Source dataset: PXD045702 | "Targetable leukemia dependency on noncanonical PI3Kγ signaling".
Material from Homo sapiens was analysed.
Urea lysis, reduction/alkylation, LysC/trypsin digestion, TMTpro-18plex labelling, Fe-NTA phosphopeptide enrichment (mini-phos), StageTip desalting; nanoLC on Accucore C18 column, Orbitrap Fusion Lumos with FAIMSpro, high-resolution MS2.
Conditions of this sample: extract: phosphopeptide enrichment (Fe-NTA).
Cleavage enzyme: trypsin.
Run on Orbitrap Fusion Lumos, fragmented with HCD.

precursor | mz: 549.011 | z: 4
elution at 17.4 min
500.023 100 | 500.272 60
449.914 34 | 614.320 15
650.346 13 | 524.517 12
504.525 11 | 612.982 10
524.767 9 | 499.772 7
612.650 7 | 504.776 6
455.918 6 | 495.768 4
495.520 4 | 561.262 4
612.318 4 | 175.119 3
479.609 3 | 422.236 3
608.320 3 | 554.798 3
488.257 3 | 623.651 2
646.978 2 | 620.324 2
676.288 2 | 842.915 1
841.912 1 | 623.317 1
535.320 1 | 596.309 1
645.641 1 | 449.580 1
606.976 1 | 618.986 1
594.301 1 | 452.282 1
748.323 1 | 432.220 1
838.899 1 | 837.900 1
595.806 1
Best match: (+304.21)-FT(+79.97)DT(+79.97)RK(+304.21)DEQER, 90%
Formula: C74[13C]14H145N21[15N]4O35P2
Matched intensity: 15%
Bonds covered: 8 of 10
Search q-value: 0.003
Neutral mass: 2192.015 Da
Order taken from the database: T2-D3, Q9-E10
Interpreted peaks: 175.119 [y1] | 432.220 [y3] | 561.262 [y4] | 676.288 [y5] | 554.798 [y6^2] | 422.236 [y7^3] | 452.282 [b1] | 748.323 [b3] | 535.320 [b2-H3PO4] | 650.346 [b3-H3PO4] | 524.517 [precursor-H3PO4^4] | 524.767 [precursor-H3PO4^4 M+1]